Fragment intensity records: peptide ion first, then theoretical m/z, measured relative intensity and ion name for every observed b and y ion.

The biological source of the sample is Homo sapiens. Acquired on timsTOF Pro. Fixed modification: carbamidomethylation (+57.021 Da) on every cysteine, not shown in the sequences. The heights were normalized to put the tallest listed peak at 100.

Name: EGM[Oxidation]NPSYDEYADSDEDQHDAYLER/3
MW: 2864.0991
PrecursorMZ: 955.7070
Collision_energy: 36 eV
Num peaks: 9
632.234 60 b6
795.298 51 b7
796.827 23 y13²⁺
832.345 73 y14²⁺
1035.912 34 y17²⁺
1117.443 26 y18²⁺
1160.959 64 y19²⁺
1209.486 100 y20²⁺
1266.507 11 y21²⁺

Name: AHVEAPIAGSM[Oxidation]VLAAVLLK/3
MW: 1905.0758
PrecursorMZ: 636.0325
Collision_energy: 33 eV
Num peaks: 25
209.103 19 b2
303.156 14 b6²⁺
308.172 38 b3
373.281 9 y3
395.216 38 b8²⁺
423.727 56 b9²⁺
437.214 16 b4
472.349 25 y4
508.251 75 b5
540.761 39 b11²⁺
543.386 27 y5
605.304 52 b6
614.424 42 y6
646.837 27 b13²⁺
718.388 100 b7
727.508 37 y7
789.425 18 b8
826.576 16 y8
846.447 12 b9
933.479 12 b10
973.611 5 y9
1080.514 32 b11
1117.665 20 y11
1179.583 14 b12
1301.786 13 y13

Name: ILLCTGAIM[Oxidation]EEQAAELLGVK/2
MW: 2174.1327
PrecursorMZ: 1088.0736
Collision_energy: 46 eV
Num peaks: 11
500.290 100 b4
529.371 42 y5
658.359 99 b6
658.413 30 y6
729.396 78 b7
729.451 12 y7
800.488 41 y8
842.480 44 b8
928.546 78 y9
989.516 45 b9
1057.589 28 y10

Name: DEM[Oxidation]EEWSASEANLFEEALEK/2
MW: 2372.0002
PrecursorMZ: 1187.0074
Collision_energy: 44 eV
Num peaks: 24
245.077 30 b2
276.155 48 y2
389.239 28 y3
392.112 26 b3
460.277 31 y4
521.155 39 b4
589.319 28 y5
650.197 100 b5
718.362 31 y6
836.277 47 b6
865.430 36 y7
923.309 33 b7
978.514 30 y8
994.346 30 b8
1081.378 40 b9
1092.557 32 y9
1163.594 14 y10
1210.421 12 b10
1281.458 13 b11
1292.637 14 y11
1379.669 19 y12
1450.706 15 y13
1508.585 20 b13
1537.738 4 y14

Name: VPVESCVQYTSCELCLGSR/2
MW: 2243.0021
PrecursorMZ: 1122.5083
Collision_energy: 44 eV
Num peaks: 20
262.151 22 y2
296.197 69 b3
319.172 100 y3
425.239 51 b4
432.257 76 y4
512.271 42 b5
592.287 80 y5
672.302 68 b6
705.371 24 y6
771.371 56 b7
834.414 46 y7
899.429 83 b8
1062.492 31 b9
1081.476 58 y9
1163.540 42 b10
1182.524 40 y10
1345.588 30 y11
1473.646 9 y12
1539.645 44 b13
1572.714 40 y13

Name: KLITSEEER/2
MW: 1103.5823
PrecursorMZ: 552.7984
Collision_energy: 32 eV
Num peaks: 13
242.186 16 b2
304.162 30 y2
355.270 27 b3
433.204 27 y3
456.318 15 b4
543.350 8 b5
562.247 14 y4
649.279 55 y5
672.393 19 b6
750.326 100 y6
801.435 18 b7
863.411 92 y7
976.495 39 y8

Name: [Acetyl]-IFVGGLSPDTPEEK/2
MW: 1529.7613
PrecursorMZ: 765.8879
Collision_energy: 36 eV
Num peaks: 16
276.155 26 y2
303.170 81 b2
402.239 36 b3
459.260 24 b4
502.251 100 y4
516.282 16 b5
603.298 42 y5
629.366 9 b6
716.398 12 b7
718.325 23 y6
815.378 16 y7
902.410 53 y8
1015.494 16 y9
1072.516 22 y10
1129.537 48 y11
1228.606 12 y12

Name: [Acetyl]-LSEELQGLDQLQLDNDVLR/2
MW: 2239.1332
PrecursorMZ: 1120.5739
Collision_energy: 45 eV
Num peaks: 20
288.203 71 y2
372.177 30 b3
387.271 52 y3
501.219 100 b4
502.298 43 y4
614.303 75 b5
616.341 33 y5
731.368 50 y6
742.362 40 b6
799.383 27 b7
844.452 88 y7
912.467 43 b8
972.511 34 y8
1027.494 31 b9
1085.595 13 y9
1155.553 48 b10
1268.637 10 b11
1328.680 53 y11
1498.786 40 y13
1509.780 11 b13

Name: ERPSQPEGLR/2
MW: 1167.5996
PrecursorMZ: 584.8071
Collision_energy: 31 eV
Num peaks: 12
286.151 52 b2
345.224 64 y3
470.236 57 b4
474.267 72 y4
571.320 100 y5
598.294 78 b5
699.378 24 y6
786.410 70 y7
824.390 69 b7
881.411 53 b8
883.463 58 y8
994.495 62 b9

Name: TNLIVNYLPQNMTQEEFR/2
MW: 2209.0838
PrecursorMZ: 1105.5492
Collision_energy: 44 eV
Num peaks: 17
216.098 71 b2
322.187 52 y2
329.182 100 b3
442.266 81 b4
451.230 63 y3
541.334 80 b5
580.273 36 y4
655.377 38 b6
708.331 40 y5
809.379 21 y6
818.441 55 b7
931.525 37 b8
940.419 58 y7
1156.636 25 b10
1279.574 45 y10
1392.658 32 y11
1401.719 24 b12